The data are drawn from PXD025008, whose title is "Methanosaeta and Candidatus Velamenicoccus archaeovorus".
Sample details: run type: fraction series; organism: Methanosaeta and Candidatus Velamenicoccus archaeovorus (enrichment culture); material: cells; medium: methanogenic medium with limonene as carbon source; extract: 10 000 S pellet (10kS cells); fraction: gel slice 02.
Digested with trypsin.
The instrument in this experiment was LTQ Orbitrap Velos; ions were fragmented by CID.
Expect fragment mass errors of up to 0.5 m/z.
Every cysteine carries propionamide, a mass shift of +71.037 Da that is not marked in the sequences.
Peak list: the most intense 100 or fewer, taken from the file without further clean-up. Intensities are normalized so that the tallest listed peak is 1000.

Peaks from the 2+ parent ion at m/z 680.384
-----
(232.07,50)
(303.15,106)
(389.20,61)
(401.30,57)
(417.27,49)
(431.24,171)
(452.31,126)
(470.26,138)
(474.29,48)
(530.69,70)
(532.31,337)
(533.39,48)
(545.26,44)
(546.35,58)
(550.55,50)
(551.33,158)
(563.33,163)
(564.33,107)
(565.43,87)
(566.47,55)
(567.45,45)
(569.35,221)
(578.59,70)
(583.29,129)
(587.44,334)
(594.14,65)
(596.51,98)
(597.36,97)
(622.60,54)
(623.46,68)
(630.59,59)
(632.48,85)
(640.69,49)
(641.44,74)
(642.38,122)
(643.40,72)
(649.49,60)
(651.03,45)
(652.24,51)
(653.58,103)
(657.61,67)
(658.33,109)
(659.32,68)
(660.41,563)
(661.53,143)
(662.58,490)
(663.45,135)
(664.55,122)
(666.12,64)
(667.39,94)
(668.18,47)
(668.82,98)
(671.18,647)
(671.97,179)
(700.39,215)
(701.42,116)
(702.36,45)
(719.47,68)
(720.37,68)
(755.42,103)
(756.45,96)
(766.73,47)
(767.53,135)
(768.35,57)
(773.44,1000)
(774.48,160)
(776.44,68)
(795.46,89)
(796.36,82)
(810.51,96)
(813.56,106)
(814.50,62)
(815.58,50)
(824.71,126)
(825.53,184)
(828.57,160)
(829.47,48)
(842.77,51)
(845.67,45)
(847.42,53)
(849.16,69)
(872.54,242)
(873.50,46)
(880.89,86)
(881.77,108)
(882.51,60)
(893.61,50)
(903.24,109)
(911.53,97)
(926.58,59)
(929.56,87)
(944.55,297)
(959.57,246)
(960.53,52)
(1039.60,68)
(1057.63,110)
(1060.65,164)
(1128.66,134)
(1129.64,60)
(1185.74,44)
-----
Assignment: VSITSVLQTQAGR
Probability correct: 0.99
Modifications: none
Molecular formula: C57H102N18O20
Monoisotopic mass: 1358.7518 Da
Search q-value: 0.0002
Measured neutral mass: 1358.753 Da
Peak labels: 232.07 is y2, 303.15 is y3, 401.30 is b4, 431.24 is y4, 470.26 is b5-H2O, 532.31 is y5, 533.39 is y5 13C, 569.35 is b6-H2O, 587.44 is b6 or y11++, 642.38 is y6-H2O, 660.41 is y6, 661.53 is y6 13C, 671.18 is precursor-H2O++, 700.39 is b7, 701.42 is b7 13C, 755.42 is y7-H2O, 773.44 is y7, 774.48 is y7 13C, 810.51 is b8-H2O, 828.57 is b8, 829.47 is b8 13C, 872.54 is y8, 873.50 is y8 13C, 911.53 is b9-H2O, 929.56 is b9, 959.57 is y9, 960.53 is y9 13C, 1039.60 is b10-H2O, 1057.63 is b10, 1060.65 is y10, 1128.66 is b11, 1129.64 is b11 13C, 1185.74 is b12